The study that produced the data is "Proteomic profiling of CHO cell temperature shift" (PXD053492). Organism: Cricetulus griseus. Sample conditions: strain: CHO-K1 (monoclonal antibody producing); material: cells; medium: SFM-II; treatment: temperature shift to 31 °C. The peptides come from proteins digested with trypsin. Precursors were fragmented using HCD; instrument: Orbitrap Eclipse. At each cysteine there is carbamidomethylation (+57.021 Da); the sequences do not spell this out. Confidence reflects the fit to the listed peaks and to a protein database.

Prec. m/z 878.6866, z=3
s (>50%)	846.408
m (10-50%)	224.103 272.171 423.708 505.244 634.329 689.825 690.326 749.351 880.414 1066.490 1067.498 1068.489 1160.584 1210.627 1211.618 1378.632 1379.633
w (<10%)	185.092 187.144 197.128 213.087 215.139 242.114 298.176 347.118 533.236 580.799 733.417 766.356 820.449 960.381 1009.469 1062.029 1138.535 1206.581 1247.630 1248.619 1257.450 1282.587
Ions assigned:
185.092	internal PD-CO
213.087	internal PD
224.103	internal PGS-H2O
242.114	internal PGS
272.171	y(2)
347.118	internal WC
423.708	y(7)^2+
505.244	y(8)^2+
533.236	internal PGSAGY
634.329	y(5)
689.825	y(13)^2+
690.326	y(13)^2+ 13C
749.351	y(6)
846.408	y(7)
1009.469	y(8)
1066.490	y(9)
1067.498	y(9) 13C
1378.632	y(13)
Assignment: DGSDYEGWCWPGSAGYPDFTNPR
Chance of being right: 90%
Other contenders: none
Mods: only the fixed ones
Elemental formula: C117H152N30O39S
Calculated mass: 2633.0554 Da
Error: -6.6 ppm
Precursor neutral mass: 2633.038 Da
Order not shown by the fragments: D1-W10, P11-A14, F19-N21, P22-R23